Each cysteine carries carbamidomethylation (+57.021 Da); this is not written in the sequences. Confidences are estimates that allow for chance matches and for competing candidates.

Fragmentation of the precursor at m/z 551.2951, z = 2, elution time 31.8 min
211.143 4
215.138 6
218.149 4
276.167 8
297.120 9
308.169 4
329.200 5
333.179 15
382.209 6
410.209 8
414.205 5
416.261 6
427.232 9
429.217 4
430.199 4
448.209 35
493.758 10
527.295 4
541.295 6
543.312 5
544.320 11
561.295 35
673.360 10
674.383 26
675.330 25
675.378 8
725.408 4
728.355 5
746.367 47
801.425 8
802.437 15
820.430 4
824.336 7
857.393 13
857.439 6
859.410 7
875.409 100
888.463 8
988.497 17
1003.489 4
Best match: LLEANIDDAK
Estimated confidence: 99%
Other possibilities: none
Formula: C47H80N12O18 | Calculated monoisotopic mass: 1100.5714 Da | Precursor error: +3.9 ppm | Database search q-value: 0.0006 | Order taken from the database: A9-K10
Fragment matches:
211.143 4 ?
215.138 6 ?
218.149 4 y2
276.167 8 ?
297.120 9 ?
308.169 4 ?
329.200 5 ?
333.179 15 y3
382.209 6 ?
410.209 8 ?
414.205 5 ?
416.261 6 ?
427.232 9 ?
429.217 4 ?
430.199 4 y4-H2O
448.209 35 y4
493.758 10 ?
527.295 4 ?
541.295 6 b5
543.312 5 ?
544.320 11 ?
561.295 35 y5
673.360 10 ?
674.383 26 ?
675.330 25 y6
675.378 8 ?
725.408 4 ?
728.355 5 y7-H2O
746.367 47 y7
801.425 8 ?
802.437 15 ?
820.430 4 ?
824.336 7 ?
857.393 13 y8-H2O
857.439 6 ?
859.410 7 ?
875.409 100 y8
888.463 8 ?
988.497 17 y9
1003.489 4 ?

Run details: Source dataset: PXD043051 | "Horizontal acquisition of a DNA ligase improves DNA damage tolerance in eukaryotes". Species: Adineta vaga. Sample conditions: material: whole animal soluble protein extract. Enzyme used for proteolysis: trypsin. For these measurements the instrument was timsTOF Pro.